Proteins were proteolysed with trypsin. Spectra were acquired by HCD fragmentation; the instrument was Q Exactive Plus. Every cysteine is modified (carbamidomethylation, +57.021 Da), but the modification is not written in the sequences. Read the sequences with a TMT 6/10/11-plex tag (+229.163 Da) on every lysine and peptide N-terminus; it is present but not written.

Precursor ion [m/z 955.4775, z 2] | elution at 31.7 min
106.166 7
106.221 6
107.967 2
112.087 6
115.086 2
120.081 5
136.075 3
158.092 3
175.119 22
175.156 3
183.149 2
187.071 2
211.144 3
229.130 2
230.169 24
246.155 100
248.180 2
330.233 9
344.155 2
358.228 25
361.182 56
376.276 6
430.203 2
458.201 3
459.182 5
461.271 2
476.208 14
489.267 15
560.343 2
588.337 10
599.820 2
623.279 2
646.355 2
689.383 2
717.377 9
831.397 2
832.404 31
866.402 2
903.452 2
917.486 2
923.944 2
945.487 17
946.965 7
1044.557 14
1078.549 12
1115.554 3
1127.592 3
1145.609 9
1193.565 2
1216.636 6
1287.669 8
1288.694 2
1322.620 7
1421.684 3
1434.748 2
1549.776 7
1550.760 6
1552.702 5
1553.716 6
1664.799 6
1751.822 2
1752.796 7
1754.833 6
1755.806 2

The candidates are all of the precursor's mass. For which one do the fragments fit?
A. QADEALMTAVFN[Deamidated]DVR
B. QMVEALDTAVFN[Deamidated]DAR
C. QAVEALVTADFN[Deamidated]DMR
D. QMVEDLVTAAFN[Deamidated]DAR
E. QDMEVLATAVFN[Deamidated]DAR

It is D, QMVEDLVTAAFN[Deamidated]DAR. Matching the b and y ions to the spectrum gives 3 for A, 17 for B, 3 for C, 23 for D and 14 for E.

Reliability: 0.99
What each peak is: 175.119 (y1 +R) | 246.155 (y2 +A) | 361.182 (y3 +D) | 476.208 (y4 +N[Deamidated]) | 623.279 (y5 +F) | 866.402 (y8 +TAA) | 1078.549 (y10 +LV) | 1193.565 (y11 +D) | 1322.620 (y12 +E) | 1421.684 (y13 +V) | 358.228 (b1 +Q) | 489.267 (b2 +M) | 588.337 (b3 +V) | 717.377 (b4 +E) | 832.404 (b5 +D) | 945.487 (b6 +L) | 1044.557 (b7 +V) | 1145.609 (b8 +T) | 1216.636 (b9 +A) | 1287.669 (b10 +A) | 1434.748 (b11 +F) | 1549.776 (b12 +N[Deamidated]) | 1664.799 (b13 +D) | 158.092 (y1-NH3) | 229.130 (y2-NH3) | 344.155 (y3-NH3) | 458.201 (y4-H2O) | 459.182 (y4-NH3) | 1127.592 (b8-H2O) | 330.233 (a1) | 461.271 (a2) | 560.343 (a3) | 689.383 (a4) | 946.965 (p-NH3++) | 187.071 (int. DA) | 112.087 (imm. R-NH3) | 120.081 (imm. F) | 230.169 (whole tag)